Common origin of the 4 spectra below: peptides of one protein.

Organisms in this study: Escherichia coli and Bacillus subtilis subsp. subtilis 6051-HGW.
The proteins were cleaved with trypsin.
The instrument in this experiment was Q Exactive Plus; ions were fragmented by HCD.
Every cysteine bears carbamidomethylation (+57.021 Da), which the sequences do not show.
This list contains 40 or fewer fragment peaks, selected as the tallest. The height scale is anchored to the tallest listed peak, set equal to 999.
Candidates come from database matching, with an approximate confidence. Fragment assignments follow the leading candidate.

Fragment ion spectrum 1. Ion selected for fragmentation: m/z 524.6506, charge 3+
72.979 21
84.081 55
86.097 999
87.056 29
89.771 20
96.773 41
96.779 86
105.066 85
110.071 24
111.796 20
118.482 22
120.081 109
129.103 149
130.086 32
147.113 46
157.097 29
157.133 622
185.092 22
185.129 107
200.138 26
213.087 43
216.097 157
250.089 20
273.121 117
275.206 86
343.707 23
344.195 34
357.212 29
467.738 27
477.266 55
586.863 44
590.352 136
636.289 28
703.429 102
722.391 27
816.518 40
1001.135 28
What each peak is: 147.113 [y1 +K] | 275.206 [y2 +K] | 477.266 [y4 +SD] | 590.352 [y5 +L] | 703.429 [y6 +I] | 816.518 [y7 +L] | 586.863 [y11++] | 185.129 [b2 +AI] | 129.103 [y1-H2O] | 130.086 [y1-NH3] | 343.707 [y6-NH3++] | 157.133 [a2] | 157.097 [int(GV)] | 216.097 [int(SQ)] | 273.121 [int(SQG)] | 357.212 [int(GVSL)] | 84.081 [immonium K-NH3] | 86.097 [immonium L/I]
Peptide call: AISQGVSLLILSDKK (prob. 99%)

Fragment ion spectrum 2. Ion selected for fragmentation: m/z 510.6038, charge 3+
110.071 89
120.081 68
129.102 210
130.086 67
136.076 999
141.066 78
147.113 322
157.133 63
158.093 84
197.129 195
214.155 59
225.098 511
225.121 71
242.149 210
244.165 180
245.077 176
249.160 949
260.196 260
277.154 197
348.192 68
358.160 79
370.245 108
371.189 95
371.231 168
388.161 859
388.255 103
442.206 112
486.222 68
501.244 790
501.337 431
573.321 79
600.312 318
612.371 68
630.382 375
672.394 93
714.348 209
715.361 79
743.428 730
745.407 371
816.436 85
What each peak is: 147.113 [y1 +K] | 260.196 [y2 +I] | 388.255 [y3 +Q] | 501.337 [y4 +L] | 630.382 [y5 +E] | 745.407 [y6 +D] | 816.436 [y7 +A] | 225.098 [b2 +SH] | 388.161 [b3 +Y] | 501.244 [b4 +L] | 600.312 [b5 +V] | 714.348 [b6 +N] | 129.102 [y1-H2O] | 130.086 [y1-NH3] | 370.245 [y3-H2O] | 371.231 [y3-NH3] | 612.371 [y5-H2O] | 214.155 [int(LQ-CO)] | 242.149 [int(LQ)] | 245.077 [int(DE)] | 358.160 [int(DEL)] | 371.189 [int(ELQ)] | 486.222 [int(DELQ)] | 110.071 [immonium H] | 136.076 [immonium Y]
Peptide call: SHYLVNADELQIK (prob. 99%)
Looks chimeric with: YLAVELSPK [z=2] - 244.165 [y2] | 277.154 [b2] | 348.192 [b3] | 573.321 [y5] | 672.394 [y6] | 743.428 [y7]

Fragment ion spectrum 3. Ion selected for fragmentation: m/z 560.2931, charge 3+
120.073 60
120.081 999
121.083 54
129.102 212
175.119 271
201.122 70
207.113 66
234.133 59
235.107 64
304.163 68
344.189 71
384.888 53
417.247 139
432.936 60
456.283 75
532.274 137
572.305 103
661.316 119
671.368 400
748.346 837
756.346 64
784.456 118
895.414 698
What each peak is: 175.119 [y1 +R] | 304.163 [y2 +E] | 417.247 [y3 +L] | 532.274 [y4 +D] | 661.316 [y5 +E] | 748.346 [y6 +S] | 895.414 [y7 +F] | 344.189 [b3 +SQK] | 572.305 [b5 +ID] | 671.368 [b6 +V] | 784.456 [b7 +L] | 207.113 [int(FS-CO)] | 235.107 [int(FS)] | 456.283 [int(KIDV)] | 120.081 [immonium F] | 121.083 [immonium F isotope]
Peptide call: SQKIDVLFSEDLER (prob. 99%)

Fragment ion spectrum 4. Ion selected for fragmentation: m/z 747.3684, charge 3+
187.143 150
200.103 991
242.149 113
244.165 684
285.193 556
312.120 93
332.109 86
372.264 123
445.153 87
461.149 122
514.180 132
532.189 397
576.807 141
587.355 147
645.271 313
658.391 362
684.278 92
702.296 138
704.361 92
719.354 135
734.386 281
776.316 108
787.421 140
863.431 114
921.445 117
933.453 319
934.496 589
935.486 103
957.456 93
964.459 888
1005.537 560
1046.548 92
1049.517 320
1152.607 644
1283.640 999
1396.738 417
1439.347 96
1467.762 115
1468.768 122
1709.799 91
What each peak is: 244.165 [y2 +PK] | 372.264 [y3 +K] | 587.355 [y5 +NT] | 658.391 [y6 +A] | 787.421 [y7 +E] | 934.496 [y8 +F] | 1005.537 [y9 +A] | 1152.607 [y10 +F] | 576.807 [y10++] | 1283.640 [y11 +M] | 1396.738 [y12 +I] | 1467.762 [y13 +A] | 734.386 [y13++] | 863.431 [y15++ +EE] | 964.459 [y17++ +SD] | 1049.517 [y19++ +GL] | 200.103 [b3 +AAG] | 957.456 [b10] | 242.149 [int(AGL)] | 332.109 [int(SDE)] | 461.149 [int(SDEE)] | 1468.768 [y13 isotope]
Peptide call: AAGLSDEEAIMFAFEANTKPK (prob. 99%)

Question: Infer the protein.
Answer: Glutamate synthase [NADPH] large chain (gltA, P39812, Bacillus subtilis).